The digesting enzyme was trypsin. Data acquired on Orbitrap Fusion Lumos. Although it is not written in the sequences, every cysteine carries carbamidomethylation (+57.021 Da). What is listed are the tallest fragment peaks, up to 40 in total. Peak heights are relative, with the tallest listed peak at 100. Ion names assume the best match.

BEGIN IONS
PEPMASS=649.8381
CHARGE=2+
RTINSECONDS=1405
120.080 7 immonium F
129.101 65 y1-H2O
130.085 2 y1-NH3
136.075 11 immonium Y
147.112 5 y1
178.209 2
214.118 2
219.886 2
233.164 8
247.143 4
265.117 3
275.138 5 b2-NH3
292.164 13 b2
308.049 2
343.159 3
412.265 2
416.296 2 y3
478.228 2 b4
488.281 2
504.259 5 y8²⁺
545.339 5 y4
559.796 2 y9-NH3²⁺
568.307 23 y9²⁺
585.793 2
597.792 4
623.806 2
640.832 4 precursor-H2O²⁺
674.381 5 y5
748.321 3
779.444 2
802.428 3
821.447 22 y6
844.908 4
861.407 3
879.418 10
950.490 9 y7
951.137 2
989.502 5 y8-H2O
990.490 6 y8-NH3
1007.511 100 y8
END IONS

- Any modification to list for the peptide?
  No, none to report.

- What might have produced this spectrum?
  YKGEFEERLK - 99%

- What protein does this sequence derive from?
  Chaperone protein ClpB (clpB, A5FED1), residues 249 to 258.

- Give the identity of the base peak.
  mz=1007.511; ion=y8; description=the last 8 residues (GEFEERLK), charge 1+

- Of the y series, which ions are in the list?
  y1, y3, y4, y5, y6, y7, y8 and y9.